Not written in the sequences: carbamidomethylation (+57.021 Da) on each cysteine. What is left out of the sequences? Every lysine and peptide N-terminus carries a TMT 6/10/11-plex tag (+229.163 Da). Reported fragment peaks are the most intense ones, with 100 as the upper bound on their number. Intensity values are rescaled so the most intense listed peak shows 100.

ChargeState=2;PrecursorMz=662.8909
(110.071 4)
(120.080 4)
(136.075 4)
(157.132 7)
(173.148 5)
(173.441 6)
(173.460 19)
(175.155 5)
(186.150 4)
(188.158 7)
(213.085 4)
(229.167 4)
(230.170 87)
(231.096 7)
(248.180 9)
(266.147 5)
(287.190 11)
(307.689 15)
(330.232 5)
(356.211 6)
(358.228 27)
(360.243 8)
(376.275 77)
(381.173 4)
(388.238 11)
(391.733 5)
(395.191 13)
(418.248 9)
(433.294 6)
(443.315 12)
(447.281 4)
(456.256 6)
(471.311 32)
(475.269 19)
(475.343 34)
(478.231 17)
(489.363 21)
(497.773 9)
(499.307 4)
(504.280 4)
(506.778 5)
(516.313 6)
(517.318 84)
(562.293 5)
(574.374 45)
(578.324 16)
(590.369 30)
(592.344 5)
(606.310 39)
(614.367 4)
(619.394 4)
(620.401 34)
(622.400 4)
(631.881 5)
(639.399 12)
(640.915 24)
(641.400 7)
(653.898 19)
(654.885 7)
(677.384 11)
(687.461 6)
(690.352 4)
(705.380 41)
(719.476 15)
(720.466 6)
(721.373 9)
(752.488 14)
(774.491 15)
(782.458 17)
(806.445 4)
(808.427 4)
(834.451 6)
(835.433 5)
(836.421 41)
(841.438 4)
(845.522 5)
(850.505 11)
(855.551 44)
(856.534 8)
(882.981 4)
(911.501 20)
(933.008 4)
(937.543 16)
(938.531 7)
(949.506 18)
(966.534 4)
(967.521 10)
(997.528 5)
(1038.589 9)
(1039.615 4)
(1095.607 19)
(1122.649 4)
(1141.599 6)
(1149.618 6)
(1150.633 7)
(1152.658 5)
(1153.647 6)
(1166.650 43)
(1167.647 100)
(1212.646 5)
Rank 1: GTSMVMLK
Probability: 0.99
Alternative assignments: none
Elemental formula: C52[13C]8H107N11[15N]2O15S2; Calculated mass: 1323.7660 Da; Explained intensity: 32%; Bonds covered: 7 of 7; Order not fixed by the main ion series: none
Annotated peaks:
230.170 → cleaved tag
376.275 → y1
705.380 → b5
836.421 → b6
606.310 → b4
620.401 → y3
489.363 → y2
475.269 → b3
949.506 → b7
937.543 → y6
719.476 → y4
850.505 → y5
388.238 → b2
677.384 → a5
287.190 → b1
1038.589 → y7
360.243 → y4(2+)
447.281 → a3
808.427 → a6
Probably mixed in: GAIPALPTK, charge 2, m/z 663.43; its peaks: b2 358.228, b3 471.311, y3 574.374, b5 639.399, y4 687.461, b6 752.488, y6 855.551

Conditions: Species sampled: Arabidopsis thaliana. Conditions of this sample: material: seedling. Enzyme: trypsin. The peptide ions were fragmented by HCD; the mass spectrometer was Q Exactive.